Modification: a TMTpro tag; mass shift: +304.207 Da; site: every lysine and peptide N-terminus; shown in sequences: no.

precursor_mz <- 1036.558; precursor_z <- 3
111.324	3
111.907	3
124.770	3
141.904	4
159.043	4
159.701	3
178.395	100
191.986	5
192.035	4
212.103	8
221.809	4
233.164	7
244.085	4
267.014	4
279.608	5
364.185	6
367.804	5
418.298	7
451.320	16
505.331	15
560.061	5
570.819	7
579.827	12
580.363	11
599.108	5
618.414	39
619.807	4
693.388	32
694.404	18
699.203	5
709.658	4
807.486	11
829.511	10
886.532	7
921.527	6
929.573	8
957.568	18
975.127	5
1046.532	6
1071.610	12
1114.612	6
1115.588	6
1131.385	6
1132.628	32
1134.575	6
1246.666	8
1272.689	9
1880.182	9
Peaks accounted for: 451.320 (y1); 580.363 (y2); 694.404 (y3); 807.486 (y4); 921.527 (y5); 1132.628 (y7); 1246.666 (y8); 418.298 (b1); 505.331 (b2); 618.414 (b3); 829.511 (b5); 886.532 (b6); 957.568 (b7); 1071.610 (b8); 1272.689 (b10); 1114.612 (y7-H2O); 929.573 (a7); 212.103 (PN internal)
Peptide: LSLPNGANSNLFIDTNPNNLNEK
Estimated probability: 99%
Alternatives: none
Modified residues: only the fixed ones | Elemental formula: C123[13C]14H221N33[15N]4O44 | Share of listed intensity explained: 46% | Bond coverage: 15 of 22 | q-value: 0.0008 | Source protein: Zinc finger protein MSN2 (MSN2, P33748) | Residues: 200-222 | Taxon: Saccharomyces cerevisiae | Precursor neutral mass: 3106.652 Da | Order not fixed by the main ion series: P4-N5, S9-N10, L11-T15, P17-N18

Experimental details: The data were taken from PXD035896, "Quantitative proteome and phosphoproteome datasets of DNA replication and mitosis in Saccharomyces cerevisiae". Organism(s): Saccharomyces cerevisiae. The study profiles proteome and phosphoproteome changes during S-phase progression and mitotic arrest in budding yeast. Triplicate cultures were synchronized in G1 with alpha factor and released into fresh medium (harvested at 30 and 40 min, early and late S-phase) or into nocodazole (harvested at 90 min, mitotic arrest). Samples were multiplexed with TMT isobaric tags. Sample details: strain: W303; material: cells; genotype: wild type; medium: YEPD (yeast extract, peptone, glucose); method: TMT isobaric labelling. Proteolysis: trypsin. Fragmentation technique: HCD.